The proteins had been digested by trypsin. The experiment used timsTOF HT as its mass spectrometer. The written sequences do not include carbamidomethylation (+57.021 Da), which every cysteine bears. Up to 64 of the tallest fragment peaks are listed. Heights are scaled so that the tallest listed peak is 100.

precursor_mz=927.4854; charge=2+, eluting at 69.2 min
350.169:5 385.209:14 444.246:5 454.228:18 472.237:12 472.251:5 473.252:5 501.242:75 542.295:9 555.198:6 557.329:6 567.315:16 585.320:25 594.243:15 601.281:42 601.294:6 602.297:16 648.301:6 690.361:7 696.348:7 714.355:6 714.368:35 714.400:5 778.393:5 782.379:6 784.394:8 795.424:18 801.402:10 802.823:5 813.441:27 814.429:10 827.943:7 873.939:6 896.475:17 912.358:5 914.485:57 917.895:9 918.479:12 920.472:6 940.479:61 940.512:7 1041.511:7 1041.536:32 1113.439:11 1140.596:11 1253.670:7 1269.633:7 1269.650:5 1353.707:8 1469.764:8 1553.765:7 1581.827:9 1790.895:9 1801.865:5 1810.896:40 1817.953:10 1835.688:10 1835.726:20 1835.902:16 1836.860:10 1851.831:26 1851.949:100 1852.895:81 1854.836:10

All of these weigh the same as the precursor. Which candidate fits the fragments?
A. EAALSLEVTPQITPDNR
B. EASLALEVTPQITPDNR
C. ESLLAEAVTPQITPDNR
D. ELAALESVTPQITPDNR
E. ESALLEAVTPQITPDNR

Answer: A
Matching the b and y ions to the spectrum gives 14 for A, 12 for B, 9 for C, 11 for D and 9 for E.

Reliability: 0.99
Ion assignments: b4 385.209, a5 444.246, b5-H2O 454.228, b5 472.237, y4 501.242, a6 557.329, b6-H2O 567.315, b6 585.320, y5 602.297, b7-H2O 696.348, b7 714.368, b8-H2O 795.424, b8 813.441, b9-H2O 896.475, b9 914.485, p-H2O 2+ 918.479, y8 940.479, y9 1041.536, y10 1140.596, y11 1269.650, b13 1353.707, y13 1469.764